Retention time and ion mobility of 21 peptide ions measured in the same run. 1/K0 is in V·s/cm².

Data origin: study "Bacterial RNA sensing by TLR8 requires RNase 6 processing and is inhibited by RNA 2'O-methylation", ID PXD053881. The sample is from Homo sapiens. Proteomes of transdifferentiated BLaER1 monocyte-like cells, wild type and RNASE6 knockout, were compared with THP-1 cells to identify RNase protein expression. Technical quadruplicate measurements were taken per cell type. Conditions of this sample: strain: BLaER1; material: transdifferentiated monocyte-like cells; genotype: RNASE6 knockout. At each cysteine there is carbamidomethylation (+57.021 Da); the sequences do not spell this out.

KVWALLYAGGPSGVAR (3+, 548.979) RT 63.3 min; 1/K0 = 0.846
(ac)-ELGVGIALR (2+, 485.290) RT 70.1 min; 1/K0 = 0.820
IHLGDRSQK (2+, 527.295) RT 22.0 min; 1/K0 = 0.849
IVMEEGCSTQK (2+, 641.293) RT 12.8 min; 1/K0 = 0.913
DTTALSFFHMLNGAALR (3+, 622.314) RT 87.4 min; 1/K0 = 0.841
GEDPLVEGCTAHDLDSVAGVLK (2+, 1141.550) RT 73.5 min; 1/K0 = 1.265
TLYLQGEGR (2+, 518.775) RT 23.7 min; 1/K0 = 0.861
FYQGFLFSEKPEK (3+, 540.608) RT 59.7 min; 1/K0 = 0.815
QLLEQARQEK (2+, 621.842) RT 53.4 min; 1/K0 = 0.944
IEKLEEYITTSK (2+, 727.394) RT 40.8 min; 1/K0 = 1.005
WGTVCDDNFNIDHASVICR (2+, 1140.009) RT 65.2 min; 1/K0 = 1.190
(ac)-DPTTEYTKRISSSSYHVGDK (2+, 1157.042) RT 73.6 min; 1/K0 = 1.283
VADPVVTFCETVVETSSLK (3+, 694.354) RT 85.6 min; 1/K0 = 0.913
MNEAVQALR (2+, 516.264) RT 22.9 min; 1/K0 = 0.860
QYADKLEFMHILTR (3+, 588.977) RT 67.7 min; 1/K0 = 0.877
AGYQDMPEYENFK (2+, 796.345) RT 50.8 min; 1/K0 = 1.024
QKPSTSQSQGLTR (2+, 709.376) RT 6.5 min; 1/K0 = 0.966
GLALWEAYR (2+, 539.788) RT 66.1 min; 1/K0 = 0.863
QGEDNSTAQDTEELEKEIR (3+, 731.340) RT 46.3 min; 1/K0 = 0.947
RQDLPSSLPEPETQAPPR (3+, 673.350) RT 42.5 min; 1/K0 = 0.855
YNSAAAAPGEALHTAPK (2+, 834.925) RT 22.5 min; 1/K0 = 1.058